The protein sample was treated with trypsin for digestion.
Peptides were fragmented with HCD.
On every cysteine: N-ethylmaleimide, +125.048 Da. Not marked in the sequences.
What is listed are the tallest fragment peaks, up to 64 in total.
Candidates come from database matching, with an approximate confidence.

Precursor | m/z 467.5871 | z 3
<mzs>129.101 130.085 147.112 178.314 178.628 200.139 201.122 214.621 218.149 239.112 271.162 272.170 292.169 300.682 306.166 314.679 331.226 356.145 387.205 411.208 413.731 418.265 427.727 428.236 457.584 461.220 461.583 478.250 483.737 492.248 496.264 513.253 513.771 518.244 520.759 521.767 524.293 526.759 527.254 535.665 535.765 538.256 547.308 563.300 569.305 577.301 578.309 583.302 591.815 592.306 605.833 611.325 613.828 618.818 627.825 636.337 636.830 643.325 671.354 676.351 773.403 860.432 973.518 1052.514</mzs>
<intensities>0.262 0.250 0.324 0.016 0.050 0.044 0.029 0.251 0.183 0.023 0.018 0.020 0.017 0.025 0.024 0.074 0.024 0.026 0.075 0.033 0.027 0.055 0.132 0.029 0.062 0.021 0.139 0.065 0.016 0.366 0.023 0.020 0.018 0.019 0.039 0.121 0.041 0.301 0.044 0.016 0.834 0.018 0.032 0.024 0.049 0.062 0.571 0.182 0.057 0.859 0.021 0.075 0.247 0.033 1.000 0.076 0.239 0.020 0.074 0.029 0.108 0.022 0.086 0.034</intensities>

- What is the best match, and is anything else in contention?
  RRDLSPEESLAK [99%]

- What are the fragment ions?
  129.101 y1-H2O | 130.085 y1-NH3 | 147.112 y1 | 200.139 y2-H2O | 201.122 y2-NH3 | 214.621 b3²⁺ | 218.149 y2 | 271.162 b4²⁺ | 306.166 b5-NH3²⁺ | 314.679 b5²⁺ | 356.145 int(PEE) | 387.205 y7²⁺ | 411.208 b3-NH3 | 418.265 y4 | 427.727 b7²⁺ | 428.236 b3 | 461.583 precursor-H2O³⁺ | 483.737 b8-NH3²⁺ | 492.248 b8²⁺ | 524.293 b4-NH3 | 526.759 b9-H2O²⁺ | 527.254 b9-NH3²⁺ | 535.765 b9²⁺ | 547.308 y5 | 583.302 b10-H2O²⁺ | 592.306 b10²⁺ | 611.325 b5-NH3 | 613.828 y11-H2O²⁺ | 618.818 b11-H2O²⁺ | 627.825 b11²⁺ | 676.351 y6 | 773.403 y7 | 860.432 y8 | 973.518 y9 | 1052.514 b9-H2O

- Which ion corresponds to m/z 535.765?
  m/z 535.765 is labelled b9²⁺, which refers to the first 9 residues (RRDLSPEES), charge 2+.

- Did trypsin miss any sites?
  n = 2; after R1 and R2.